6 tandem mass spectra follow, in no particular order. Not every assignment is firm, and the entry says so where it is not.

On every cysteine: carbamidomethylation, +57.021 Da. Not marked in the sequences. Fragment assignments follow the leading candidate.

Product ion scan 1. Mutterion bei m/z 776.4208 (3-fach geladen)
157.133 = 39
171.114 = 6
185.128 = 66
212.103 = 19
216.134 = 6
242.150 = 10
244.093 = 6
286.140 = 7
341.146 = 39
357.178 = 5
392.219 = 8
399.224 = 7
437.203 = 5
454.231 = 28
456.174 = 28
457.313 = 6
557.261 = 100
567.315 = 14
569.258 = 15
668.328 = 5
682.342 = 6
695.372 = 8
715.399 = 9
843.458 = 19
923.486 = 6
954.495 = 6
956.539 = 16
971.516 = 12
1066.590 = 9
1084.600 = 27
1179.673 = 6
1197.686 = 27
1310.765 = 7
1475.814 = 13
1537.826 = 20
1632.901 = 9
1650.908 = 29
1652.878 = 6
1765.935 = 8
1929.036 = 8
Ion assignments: 185.128 -> b(2), 341.146 -> internal-PNE, 157.133 -> a(2), 454.231 -> internal-PNEI, 456.174 -> internal-DPNE, 567.315 -> internal-PNEII, 1475.814 -> y(12), 695.372 -> internal-PNEIIQ, 1929.036 -> y(16), 392.219 -> y(3), 286.140 -> internal-AVD, 399.224 -> b(4), 457.313 -> internal-SKKI, 357.178 -> internal-NEI
Proposed peptides:
- LAVDPNEIIQLQEESKKIPY	60%

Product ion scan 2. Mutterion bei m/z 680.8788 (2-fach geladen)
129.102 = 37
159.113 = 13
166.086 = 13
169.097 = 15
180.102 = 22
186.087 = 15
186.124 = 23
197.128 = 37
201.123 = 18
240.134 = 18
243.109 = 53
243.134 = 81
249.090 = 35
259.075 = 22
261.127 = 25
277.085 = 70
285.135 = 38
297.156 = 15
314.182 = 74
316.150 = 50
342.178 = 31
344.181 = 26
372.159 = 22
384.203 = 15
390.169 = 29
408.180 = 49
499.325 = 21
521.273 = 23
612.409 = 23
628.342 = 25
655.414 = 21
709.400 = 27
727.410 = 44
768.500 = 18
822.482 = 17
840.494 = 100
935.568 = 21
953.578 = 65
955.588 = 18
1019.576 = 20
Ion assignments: 840.494 -> b(10), 243.134 -> y(2)-H2O, 314.182 -> a(5), 277.085 -> internal-M[Oxidation]E, 953.578 -> b(11), 243.109 -> b(4), 408.180 -> y(3), 727.410 -> b(9), 249.090 -> internal-M[Oxidation]E-CO, 342.178 -> b(5), 390.169 -> y(3)-H2O, 709.400 -> b(9)-H2O, 344.181 -> y(3)-CH4SO, 261.127 -> internal-IM[Oxidation], 628.342 -> b(8), 186.124 -> internal-GK, 259.075 -> internal-M[Oxidation]E-H2O, 935.568 -> b(11)-H2O, 1019.576 -> y(9), 955.588 -> y(9)-CH4SO, 201.123 -> internal-TV, 822.482 -> b(10)-H2O, 186.087 -> b(3)
Proposed peptides:
- GGAGVGKTVLIM[Oxidation]EL	99%
Modifications: oxidation on M12
Backbone bonds with an ion: 7 of 13
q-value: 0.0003
Protein match: ATP synthase subunit beta, mitochondrial (atp-2, P46561)
Residues: 215-228

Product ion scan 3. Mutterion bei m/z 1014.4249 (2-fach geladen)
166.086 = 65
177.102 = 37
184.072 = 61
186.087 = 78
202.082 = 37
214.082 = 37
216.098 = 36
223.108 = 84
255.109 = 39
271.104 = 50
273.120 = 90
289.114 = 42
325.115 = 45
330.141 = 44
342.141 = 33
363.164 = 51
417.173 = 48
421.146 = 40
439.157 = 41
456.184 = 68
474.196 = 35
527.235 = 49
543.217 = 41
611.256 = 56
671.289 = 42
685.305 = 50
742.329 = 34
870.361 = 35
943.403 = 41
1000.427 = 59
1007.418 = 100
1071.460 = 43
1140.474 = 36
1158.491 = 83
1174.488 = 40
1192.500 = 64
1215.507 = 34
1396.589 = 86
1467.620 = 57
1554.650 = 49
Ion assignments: 1007.418 -> y(11), 273.120 -> internal-SGQ, 1396.589 -> y(15), 223.108 -> y(2), 1158.491 -> b(13), 186.087 -> internal-GQ, 456.184 -> b(6)-H2O, 166.086 -> y(1), 1192.500 -> y(13), 184.072 -> b(3)-H2O, 1467.620 -> y(16), 363.164 -> internal-SAGF, 271.104 -> b(4)-H2O, 1554.650 -> y(17), 330.141 -> internal-GSGQ, 289.114 -> b(4), 671.289 -> b(16)-H2O²⁺, 543.217 -> b(7)-H2O, 1174.488 -> y(13)-H2O, 255.109 -> internal-SGQ-H2O, 202.082 -> b(3), 1140.474 -> b(13)-H2O, 216.098 -> internal-QS, 474.196 -> b(6), 870.361 -> y(10), 1215.507 -> b(14)
Proposed peptides:
- GSGSGQSAGFGQHGSGSGQSSGF	99%
Modifications: none
Backbone bonds with an ion: 11 of 22
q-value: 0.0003
Protein match: Filaggrin-2 (FLG2, Q5D862)
Residues: 811-833

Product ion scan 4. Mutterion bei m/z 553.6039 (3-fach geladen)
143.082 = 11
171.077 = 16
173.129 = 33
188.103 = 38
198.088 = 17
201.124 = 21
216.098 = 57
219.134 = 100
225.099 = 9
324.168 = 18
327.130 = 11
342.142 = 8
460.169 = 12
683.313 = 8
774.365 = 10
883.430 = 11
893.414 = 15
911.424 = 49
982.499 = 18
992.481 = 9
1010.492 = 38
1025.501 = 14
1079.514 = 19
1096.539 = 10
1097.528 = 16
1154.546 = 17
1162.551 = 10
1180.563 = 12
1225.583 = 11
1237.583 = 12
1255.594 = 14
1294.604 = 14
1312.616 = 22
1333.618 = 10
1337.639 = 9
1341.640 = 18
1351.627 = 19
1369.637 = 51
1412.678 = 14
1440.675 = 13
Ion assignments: 219.134 -> y(2), 216.098 -> b(2), 1369.637 -> b(14), 911.424 -> b(8), 1010.492 -> b(9), 188.103 -> a(2), 1312.616 -> b(13), 201.124 -> y(2)-H2O, 1351.627 -> b(14)-H2O, 1079.514 -> b(10)-H2O, 982.499 -> a(9), 1341.640 -> a(14), 324.168 -> internal-VSH, 198.088 -> b(2)-H2O, 1097.528 -> b(10), 893.414 -> b(8)-H2O, 1255.594 -> b(12), 1412.678 -> a(15), 1294.604 -> b(13)-H2O, 1440.675 -> b(15), 1237.583 -> b(12)-H2O, 1180.563 -> b(11)-H2O, 460.169 -> b(4), 883.430 -> a(8), 327.130 -> b(3)-H2O, 774.365 -> b(7), 992.481 -> b(9)-H2O, 225.099 -> internal-SH
Proposed peptides:
- NTEDKVSHVSTGGGASL	99%
Modifications: none
Backbone bonds with an ion: 10 of 16
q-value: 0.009
Protein match: Probable phosphoglycerate kinase (pgk-1, P91427)
Residues: 383-399

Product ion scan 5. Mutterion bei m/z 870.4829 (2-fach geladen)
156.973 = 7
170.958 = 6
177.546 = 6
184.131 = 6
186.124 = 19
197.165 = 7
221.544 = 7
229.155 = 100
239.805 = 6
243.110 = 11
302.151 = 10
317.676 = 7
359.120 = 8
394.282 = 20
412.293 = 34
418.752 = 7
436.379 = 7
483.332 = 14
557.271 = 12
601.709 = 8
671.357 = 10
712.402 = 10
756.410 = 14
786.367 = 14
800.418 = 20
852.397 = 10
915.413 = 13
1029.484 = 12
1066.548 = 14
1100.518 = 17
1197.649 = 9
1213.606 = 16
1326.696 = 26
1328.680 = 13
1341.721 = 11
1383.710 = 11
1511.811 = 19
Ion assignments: 229.155 -> y(2), 412.293 -> b(4), 1326.696 -> b(12), 394.282 -> b(4)-H2O, 186.124 -> internal-GK, 1511.811 -> b(14), 1066.548 -> b(10)-H2O, 483.332 -> b(5), 756.410 -> b(14)²⁺, 1328.680 -> y(12), 1383.710 -> b(13), 712.402 -> b(7), 1197.649 -> b(11), 359.120 -> internal-NDE
Proposed peptides:
- GIKLANDEKDLEGKPL	90%
Modifications: none
Backbone bonds with an ion: 7 of 15
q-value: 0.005
Protein match: Elongation factor 2 (eef-2, P29691)
Residues: 314-329

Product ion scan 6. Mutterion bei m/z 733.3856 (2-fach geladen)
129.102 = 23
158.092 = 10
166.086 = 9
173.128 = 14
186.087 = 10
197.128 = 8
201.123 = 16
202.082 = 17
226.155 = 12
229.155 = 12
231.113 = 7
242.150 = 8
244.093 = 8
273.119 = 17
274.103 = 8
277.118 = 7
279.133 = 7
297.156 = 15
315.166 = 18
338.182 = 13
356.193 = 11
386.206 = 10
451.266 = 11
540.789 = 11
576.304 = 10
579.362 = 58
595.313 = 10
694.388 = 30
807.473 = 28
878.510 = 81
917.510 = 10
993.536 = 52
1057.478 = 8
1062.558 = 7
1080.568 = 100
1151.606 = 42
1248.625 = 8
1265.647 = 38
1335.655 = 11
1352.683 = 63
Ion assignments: 1080.568 -> y(9), 878.510 -> y(7), 1352.683 -> y(12), 579.362 -> y(4), 993.536 -> y(8), 1151.606 -> y(10), 1265.647 -> y(11), 694.388 -> y(5), 807.473 -> y(6), 315.166 -> b(3), 273.119 -> internal-SNA, 202.082 -> internal-SN, 201.123 -> b(2), 297.156 -> b(3)-H2O, 173.128 -> a(2), 338.182 -> y(2), 451.266 -> y(3), 1335.655 -> y(12)-NH3, 540.789 -> y(9)²⁺, 186.087 -> internal-NA, 386.206 -> b(4), 158.092 -> internal-NA-CO, 576.304 -> y(10)²⁺, 1248.625 -> y(11)-NH3, 274.103 -> internal-ASD, 1062.558 -> y(9)-H2O
Proposed peptides:
- ISNASDALDKIRY	99%
Modifications: none
Backbone bonds with an ion: 11 of 12
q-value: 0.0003
Protein match: Heat shock protein 90 (hsp-90, Q18688)
Residues: 37-49

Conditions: Sample origin: Caenorhabditis elegans. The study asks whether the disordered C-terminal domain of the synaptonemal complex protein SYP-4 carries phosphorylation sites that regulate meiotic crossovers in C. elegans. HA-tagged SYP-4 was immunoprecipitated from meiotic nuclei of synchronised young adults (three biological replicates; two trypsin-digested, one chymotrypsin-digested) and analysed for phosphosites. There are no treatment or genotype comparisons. Proteins were subjected to digestion with chymotrypsin.